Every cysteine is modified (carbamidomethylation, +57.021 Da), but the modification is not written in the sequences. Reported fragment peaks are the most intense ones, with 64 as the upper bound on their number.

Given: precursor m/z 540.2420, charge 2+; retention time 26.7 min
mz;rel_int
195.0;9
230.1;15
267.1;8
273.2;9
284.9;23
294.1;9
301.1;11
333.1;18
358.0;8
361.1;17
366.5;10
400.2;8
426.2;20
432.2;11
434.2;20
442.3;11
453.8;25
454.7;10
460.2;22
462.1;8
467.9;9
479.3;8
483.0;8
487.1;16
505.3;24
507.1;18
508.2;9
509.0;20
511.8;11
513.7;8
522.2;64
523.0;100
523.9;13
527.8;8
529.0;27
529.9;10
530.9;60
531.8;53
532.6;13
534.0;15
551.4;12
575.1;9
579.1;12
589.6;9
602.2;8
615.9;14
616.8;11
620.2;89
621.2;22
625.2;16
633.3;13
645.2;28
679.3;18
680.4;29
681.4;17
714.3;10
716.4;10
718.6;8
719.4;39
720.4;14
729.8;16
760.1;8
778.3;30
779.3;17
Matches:
* N(+0.98)GGMVDATTGR: 0.95
Chemical formula: C41H70N14O18S
Monoisotopic mass: 1078.4713 Da
Precursor error: -1.7 ppm
Share of listed intensity explained: 30%
Backbone bonds with an ion: 7 of 10
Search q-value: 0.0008
Precursor neutral mass: 1078.469 Da
What each peak is: 333.1 = y3+, 434.2 = y4+, 505.3 = y5+, 620.2 = y6+, 719.4 = y7+, 483.0 = y10++, 230.1 = b3+, 361.1 = b4+, 460.2 = b5+, 575.1 = b6+, 602.2 = y6-H2O+, 530.9 = prec-H2O++, 621.2 = y6+ iso1, 720.4 = y7+ iso1

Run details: Digestion was done with trypsin. Acquired with CID fragmentation. The fragment scans are low resolution (about ±0.5 m/z).